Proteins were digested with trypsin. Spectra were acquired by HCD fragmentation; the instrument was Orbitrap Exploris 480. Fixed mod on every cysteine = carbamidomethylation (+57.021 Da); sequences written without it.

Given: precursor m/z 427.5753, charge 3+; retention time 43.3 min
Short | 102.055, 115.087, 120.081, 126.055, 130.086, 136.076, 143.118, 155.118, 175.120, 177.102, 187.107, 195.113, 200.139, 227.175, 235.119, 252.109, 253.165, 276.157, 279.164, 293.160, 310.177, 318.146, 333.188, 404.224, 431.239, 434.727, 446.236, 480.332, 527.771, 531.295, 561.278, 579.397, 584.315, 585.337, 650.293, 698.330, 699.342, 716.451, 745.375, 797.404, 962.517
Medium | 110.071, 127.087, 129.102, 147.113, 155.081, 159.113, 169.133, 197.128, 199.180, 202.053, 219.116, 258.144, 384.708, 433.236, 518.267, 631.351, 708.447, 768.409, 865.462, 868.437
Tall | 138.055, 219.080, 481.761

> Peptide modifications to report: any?
No reportable modification.

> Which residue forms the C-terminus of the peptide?
K = lysine.

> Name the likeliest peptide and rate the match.
ILSVAVHNHYK (high, 99%)

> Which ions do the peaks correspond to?
110.071 is immonium H; 129.102 is y1-H2O; 130.086 is y1-NH3; 136.076 is immonium Y; 147.113 is y1; 199.180 is a2; 227.175 is b2; 310.177 is y2; 434.727 is y7++; 527.771 is y9++; 561.278 is y4; 584.315 is y10++; 698.330 is y5; 797.404 is y6; 868.437 is y7
Probable co-eluting peptide: AM(+15.99)VPPHINAGTR (3+), giving 175.120 is y1; 219.080 is b2; 318.146 is b3; 333.188 is y3; 404.224 is y4; 518.267 is y5; 631.351 is y6; 768.409 is y7; 865.462 is y8; 962.517 is y9